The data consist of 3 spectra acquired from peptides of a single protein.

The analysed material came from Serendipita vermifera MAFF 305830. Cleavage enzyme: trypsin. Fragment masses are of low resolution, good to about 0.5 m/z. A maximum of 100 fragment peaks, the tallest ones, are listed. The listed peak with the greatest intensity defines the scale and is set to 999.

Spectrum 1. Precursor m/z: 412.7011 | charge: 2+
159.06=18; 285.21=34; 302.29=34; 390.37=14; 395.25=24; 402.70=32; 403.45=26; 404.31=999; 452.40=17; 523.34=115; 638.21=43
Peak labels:
- y5, 523.34
- y6, 638.21
- b2, 302.29
- b2-NH3, 285.21
Best match: WDAAYAK
Match probability: 0.98

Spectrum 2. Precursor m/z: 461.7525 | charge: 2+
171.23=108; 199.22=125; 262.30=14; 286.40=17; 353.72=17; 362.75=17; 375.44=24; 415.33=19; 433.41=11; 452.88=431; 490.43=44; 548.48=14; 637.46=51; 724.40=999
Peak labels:
- y2, 262.30
- y3, 375.44
- y4, 490.43
- y5, 637.46
- y6, 724.40
- b2, 199.22
- b4, 433.41
- b5, 548.48
- a2, 171.23
- p-H2O 2+, 452.88
Best match: VVSFDISR
Match probability: 0.99

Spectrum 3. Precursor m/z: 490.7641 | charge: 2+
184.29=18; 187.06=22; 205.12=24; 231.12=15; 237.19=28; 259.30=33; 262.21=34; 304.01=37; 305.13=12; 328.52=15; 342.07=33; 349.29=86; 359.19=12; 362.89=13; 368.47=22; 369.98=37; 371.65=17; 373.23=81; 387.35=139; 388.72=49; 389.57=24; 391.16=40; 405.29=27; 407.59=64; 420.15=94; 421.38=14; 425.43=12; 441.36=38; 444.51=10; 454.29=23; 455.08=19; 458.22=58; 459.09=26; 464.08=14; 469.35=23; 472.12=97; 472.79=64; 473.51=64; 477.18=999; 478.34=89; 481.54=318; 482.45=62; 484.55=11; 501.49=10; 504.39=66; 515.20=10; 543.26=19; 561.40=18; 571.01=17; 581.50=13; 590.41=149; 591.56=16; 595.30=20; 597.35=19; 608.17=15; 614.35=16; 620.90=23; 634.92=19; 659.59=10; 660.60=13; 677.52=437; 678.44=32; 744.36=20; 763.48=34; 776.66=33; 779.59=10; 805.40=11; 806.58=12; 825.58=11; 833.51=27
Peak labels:
- y2, 262.21
- y3, 349.29
- y4, 420.15
- y5, 477.18
- y6, 590.41
- y7, 677.52
- y9, 833.51
- b2, 205.12
- b4, 391.16
- b5, 504.39
- b2-H2O, 187.06
- b4-H2O, 373.23
- p-H2O 2+, 481.54
- y5 M+1, 478.34
- y6 M+1, 591.56
- y7 M+1, 678.44
Best match: FGVSIGASSR
Match probability: 0.99

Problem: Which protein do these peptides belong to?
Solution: beta-glucosidase (M408DRAFT_18815, A0A0C3BQT7).

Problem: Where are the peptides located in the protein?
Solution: WDAAYAK (41-47), VVSFDISR (706-713), FGVSIGASSR (733-742).

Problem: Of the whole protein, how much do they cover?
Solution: They cover 3% of the protein, 25 of its 753 residues.